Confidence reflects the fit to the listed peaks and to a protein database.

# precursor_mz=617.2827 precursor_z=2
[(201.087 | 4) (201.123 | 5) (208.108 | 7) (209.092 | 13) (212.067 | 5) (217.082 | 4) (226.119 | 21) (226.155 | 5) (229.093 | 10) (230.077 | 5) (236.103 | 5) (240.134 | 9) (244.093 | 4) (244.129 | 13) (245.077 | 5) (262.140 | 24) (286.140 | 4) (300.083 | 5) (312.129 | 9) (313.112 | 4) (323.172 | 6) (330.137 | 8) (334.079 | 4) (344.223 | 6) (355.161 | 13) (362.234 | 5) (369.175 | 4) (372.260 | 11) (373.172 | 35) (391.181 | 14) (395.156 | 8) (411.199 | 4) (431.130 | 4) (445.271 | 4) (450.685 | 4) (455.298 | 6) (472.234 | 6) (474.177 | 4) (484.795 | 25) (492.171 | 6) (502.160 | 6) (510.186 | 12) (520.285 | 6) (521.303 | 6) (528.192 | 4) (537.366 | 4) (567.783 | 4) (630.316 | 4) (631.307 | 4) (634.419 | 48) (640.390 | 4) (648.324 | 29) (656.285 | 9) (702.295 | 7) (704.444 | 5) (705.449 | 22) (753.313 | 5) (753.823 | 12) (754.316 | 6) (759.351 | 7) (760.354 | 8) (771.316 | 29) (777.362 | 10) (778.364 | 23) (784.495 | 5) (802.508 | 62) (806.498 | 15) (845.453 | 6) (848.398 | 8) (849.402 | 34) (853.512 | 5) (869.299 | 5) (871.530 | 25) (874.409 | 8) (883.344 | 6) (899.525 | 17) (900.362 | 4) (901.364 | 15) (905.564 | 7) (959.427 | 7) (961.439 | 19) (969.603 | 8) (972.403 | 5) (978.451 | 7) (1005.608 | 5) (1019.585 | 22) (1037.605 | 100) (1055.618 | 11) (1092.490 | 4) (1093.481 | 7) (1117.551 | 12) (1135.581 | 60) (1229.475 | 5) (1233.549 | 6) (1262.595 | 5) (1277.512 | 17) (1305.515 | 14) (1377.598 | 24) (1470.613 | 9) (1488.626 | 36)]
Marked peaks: b3-H3PO4 at 334.079 | b4-H3PO4 at 431.130 | y9-H3PO4(2+) at 484.795 | b5-H3PO4 at 502.160 | y4 at 537.366 | y5 at 634.419 | y6 at 705.449 | y7 at 802.508 | y8-H3PO4 at 871.530
Best candidate: S(ph)PS(ph)PAPPPR(+6)R(+6) (confidence 0.99)
Modified residues: phosphorylation on S1, phosphorylation on S3, a heavy SILAC label on R9 and a heavy SILAC label on R10
Molecular formula: C34[13C]12H78N16O19P2
Calculated monoisotopic mass: 1232.5507 Da
Explained intensity: 16%
Cleavages seen: 4 of 9
Source protein: Serine/arginine repetitive matrix protein 1 (SRRM1, Q8IYB3)
Stretches of unproven order: S1-S3, P7-R10

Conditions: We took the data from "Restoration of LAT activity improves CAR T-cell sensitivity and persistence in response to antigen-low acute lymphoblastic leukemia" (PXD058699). This one is from Homo sapiens. Protease: trypsin. Acquisition was done on Q Exactive HF-X. Fragments with a clear isotope pattern were recalculated as singly charged ions.